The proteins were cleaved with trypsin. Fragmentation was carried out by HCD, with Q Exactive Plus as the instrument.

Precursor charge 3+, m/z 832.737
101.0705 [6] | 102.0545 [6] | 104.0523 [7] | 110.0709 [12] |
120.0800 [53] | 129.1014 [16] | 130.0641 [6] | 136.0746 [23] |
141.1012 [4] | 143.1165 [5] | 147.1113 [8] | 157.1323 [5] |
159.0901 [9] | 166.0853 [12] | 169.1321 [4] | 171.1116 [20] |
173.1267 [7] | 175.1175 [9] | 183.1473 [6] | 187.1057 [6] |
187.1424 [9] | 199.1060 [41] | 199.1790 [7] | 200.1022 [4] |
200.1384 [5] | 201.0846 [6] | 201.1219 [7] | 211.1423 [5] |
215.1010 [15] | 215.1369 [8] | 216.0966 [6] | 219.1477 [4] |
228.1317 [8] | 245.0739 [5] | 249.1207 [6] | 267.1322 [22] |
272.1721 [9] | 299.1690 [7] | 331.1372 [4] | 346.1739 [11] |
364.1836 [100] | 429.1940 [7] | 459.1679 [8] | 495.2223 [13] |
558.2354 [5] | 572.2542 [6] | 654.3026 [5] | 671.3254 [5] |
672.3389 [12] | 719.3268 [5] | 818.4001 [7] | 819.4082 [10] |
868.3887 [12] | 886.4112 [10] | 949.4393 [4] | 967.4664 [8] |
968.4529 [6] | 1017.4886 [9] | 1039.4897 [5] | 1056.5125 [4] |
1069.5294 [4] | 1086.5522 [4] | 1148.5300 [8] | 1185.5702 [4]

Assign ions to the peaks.
y1 +F at 166.0853, y2 +T at 267.1322, y3 +P at 364.1836, y4 +M at 495.2223, b2 +VD at 215.1010, b4 +VD at 429.1940, b5 +E at 558.2354, b6 +L at 671.3254, b8 +NT at 886.4112, b10 +VA at 1056.5125, y2-H2O at 249.1207, y3-H2O at 346.1739, b8-H2O at 868.3887, b9-H2O at 967.4664, b9-NH3 at 968.4529, b10-NH3 at 1039.4897, a2 at 187.1057, int VA-CO at 143.1165, int VA at 171.1116, int TV-CO at 173.1267, int PT at 199.1060, int QA at 200.1022, int LN-CO at 200.1384, int AE at 201.0846, int TV at 201.1219, int NT at 216.0966, int LN at 228.1317, int DE at 245.0739, int VQA at 299.1690, int DVDE at 459.1679, imm. Q at 101.0705, imm. E at 102.0545, imm. M at 104.0523, imm. F at 120.0800

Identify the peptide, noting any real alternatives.
* VDVDELNTVAEEFK[+114.0429]VQAMPTF | 99%

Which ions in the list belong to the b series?
b2, b4, b5, b6, b8 and b10.